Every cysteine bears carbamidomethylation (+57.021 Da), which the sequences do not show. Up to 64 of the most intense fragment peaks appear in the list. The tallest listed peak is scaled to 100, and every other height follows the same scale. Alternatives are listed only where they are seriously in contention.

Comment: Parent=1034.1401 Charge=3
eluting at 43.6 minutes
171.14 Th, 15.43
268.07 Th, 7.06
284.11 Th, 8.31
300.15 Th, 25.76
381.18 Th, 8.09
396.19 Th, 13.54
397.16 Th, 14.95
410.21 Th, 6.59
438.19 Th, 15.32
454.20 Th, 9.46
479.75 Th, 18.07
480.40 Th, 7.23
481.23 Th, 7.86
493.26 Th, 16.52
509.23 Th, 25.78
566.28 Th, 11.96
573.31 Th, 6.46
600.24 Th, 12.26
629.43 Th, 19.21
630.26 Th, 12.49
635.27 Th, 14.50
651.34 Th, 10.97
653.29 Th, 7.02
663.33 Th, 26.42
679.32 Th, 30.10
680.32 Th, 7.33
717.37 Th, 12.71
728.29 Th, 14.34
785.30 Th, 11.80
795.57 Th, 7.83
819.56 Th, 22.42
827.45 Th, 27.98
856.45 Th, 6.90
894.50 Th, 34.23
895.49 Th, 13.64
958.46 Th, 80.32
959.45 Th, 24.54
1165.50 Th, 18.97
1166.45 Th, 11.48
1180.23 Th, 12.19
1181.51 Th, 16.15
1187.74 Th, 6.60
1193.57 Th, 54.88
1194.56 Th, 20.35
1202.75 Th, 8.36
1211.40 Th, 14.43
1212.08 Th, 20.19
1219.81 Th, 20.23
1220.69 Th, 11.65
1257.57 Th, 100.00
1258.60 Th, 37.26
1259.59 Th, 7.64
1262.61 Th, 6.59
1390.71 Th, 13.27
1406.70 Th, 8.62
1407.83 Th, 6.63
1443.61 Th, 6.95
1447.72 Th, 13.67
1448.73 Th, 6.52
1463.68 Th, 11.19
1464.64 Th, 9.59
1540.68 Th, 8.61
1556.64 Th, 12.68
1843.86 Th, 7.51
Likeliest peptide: GLP[Oxidation]GPPGAP[Oxidation]GPQGFQGPP[Oxidation]GEP[Oxidation]GEP[Oxidation]GASGP[Oxidation]MGPR
Assignment confidence: less likely
Other possibilities: GLP[Oxidation]GPP[Oxidation]GAPGPQGFQGPP[Oxidation]GEP[Oxidation]GEP[Oxidation]GASGP[Oxidation]MGPR [less likely]
The doubt is over which residue is modified.
Precursor neutral mass: 3099.398 Da
Interpreted peaks (first sequence):
* 1257.57 = y13
* 958.46 = y10
* 1258.60 = y13 iso1
* 827.45 = y17++ or y9-H2O
* 663.33 = b8
* 959.45 = y10 iso1
* 1219.81 = y25++
* 629.43 = y13++
* 479.75 = y10++
* 171.14 = b2
* 438.19 = b5
* 1447.72 = b16
* 1390.71 = b15
* 717.37 = y7
* 1556.64 = y16
* 630.26 = y6
* 1463.68 = b32++
* 284.11 = b3
* 1843.86 = b20
* 268.07 = b6++
* 1443.61 = y15
* 1262.61 = b14
* 410.21 = a5
* 1448.73 = b16 iso1
* 573.31 = y5

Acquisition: Sample: Homo sapiens. Sample conditions: material: skeletal muscle biopsy; clinical group: healthy (no neuromuscular disorder); extract: whole tissue protein lysate, tryptic digest. The digest was prepared with trypsin. Setup: Orbitrap Fusion Lumos, HCD. Fragment tolerance: 0.5 m/z.